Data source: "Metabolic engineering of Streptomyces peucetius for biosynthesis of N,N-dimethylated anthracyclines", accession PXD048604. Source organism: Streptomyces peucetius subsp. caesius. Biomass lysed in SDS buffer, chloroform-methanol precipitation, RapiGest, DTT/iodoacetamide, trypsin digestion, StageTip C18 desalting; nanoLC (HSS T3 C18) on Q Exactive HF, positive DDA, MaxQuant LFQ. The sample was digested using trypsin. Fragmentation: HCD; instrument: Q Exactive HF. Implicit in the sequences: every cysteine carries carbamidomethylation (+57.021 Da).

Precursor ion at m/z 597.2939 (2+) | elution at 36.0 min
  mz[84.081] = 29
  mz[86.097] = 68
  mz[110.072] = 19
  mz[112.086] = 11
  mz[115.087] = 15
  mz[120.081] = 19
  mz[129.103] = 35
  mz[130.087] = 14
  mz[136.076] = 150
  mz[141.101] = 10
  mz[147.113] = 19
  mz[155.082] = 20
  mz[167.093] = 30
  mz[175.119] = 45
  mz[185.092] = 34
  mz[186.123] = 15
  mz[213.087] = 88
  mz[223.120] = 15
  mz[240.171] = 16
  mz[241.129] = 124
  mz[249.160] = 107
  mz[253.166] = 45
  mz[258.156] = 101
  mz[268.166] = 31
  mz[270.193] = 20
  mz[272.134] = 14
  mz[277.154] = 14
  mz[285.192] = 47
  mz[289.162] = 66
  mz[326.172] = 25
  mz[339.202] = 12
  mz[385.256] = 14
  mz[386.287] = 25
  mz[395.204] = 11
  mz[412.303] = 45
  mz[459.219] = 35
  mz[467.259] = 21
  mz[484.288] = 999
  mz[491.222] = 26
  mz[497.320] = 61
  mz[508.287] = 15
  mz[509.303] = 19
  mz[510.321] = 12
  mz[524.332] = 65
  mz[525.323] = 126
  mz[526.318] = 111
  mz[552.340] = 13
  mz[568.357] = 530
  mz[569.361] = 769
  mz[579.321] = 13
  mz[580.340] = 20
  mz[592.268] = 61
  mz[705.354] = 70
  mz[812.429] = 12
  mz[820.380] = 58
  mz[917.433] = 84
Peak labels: {"175.119": "y1 +R", "289.162": "y2 +N", "491.222": "y4 +SD", "592.268": "y5 +T", "705.354": "y6 +L", "820.380": "y7 +D", "917.433": "y8 +P", "459.219": "y8 2+", "277.154": "b2 +YL", "272.134": "y2-NH3", "249.160": "a2", "86.097": "Imm-L/I", "112.086": "Imm-R-NH3", "136.076": "Imm-Y"}
Likeliest peptide: YLPDLTSDNR, probability 99%
Modified residues: none; Formula: C51H80N14O19; Monoisotopic mass: 1192.5724 Da; Matched intensity: 18%; Backbone bonds with an ion: 7 of 9; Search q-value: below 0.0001; Residues whose order the peaks leave open: Y1-L2, S7-D8